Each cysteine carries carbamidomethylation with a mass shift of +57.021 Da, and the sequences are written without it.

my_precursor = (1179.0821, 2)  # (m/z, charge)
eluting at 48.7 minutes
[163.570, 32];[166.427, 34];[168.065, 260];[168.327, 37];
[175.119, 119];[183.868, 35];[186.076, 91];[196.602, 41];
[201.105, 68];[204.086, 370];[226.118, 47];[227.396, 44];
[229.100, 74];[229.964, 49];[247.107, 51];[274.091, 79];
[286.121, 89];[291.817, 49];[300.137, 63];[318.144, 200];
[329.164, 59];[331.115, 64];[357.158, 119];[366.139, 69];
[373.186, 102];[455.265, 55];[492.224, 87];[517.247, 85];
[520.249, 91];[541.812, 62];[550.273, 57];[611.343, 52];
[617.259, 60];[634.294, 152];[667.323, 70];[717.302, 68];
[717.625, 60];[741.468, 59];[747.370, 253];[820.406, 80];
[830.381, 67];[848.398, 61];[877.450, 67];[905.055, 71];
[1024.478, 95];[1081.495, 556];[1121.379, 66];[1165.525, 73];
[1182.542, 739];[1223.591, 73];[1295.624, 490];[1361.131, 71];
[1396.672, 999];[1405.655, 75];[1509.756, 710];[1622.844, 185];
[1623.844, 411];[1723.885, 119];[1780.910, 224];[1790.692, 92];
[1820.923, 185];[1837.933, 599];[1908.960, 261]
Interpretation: YGPMAGGTLLTLTGNYLNSGNSR, probability 99%
Mods: none
Chemical formula: C101H161N29O34S
Precursor error: +0.6 ppm
Share of listed intensity explained: 67%
Backbone bonds with an ion: 14 of 22
Source protein: Hepatocyte growth factor receptor (MET, P08581)
Precursor neutral mass: 2356.150 Da
Order not shown by the fragments: Y1-P3, A5-G6, G7-T8, N15-Y16, S19-S22
Ions assigned:
1396.672,y(13)
1182.542,y(11)
1509.756,y(14)
1837.933,b(18)
1081.495,y(10)
1295.624,y(12)
1908.960,y(19)
747.370,y(7)
1780.910,y(17)
318.144,b(3)
1622.844,y(15)
634.294,y(6)
175.119,y(1)
357.158,internal GPMA
1723.885,b(17)
1024.478,y(9)
520.249,y(5)
286.121,internal GPM
229.100,internal PM
1165.525,y(11)-NH3
717.302,b(8)-H2O
201.105,internal PM-CO
830.381,b(9)-H2O
300.137,b(3)-H2O
848.398,b(9)
617.259,y(6)-NH3

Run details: The origin of the sample is Homo sapiens. Sample details: strain: MDA-MB-231; material: conditioned medium (secretome); method: SILAC, Q Exactive. Proteins were proteolysed with trypsin. Acquired with HCD fragmentation.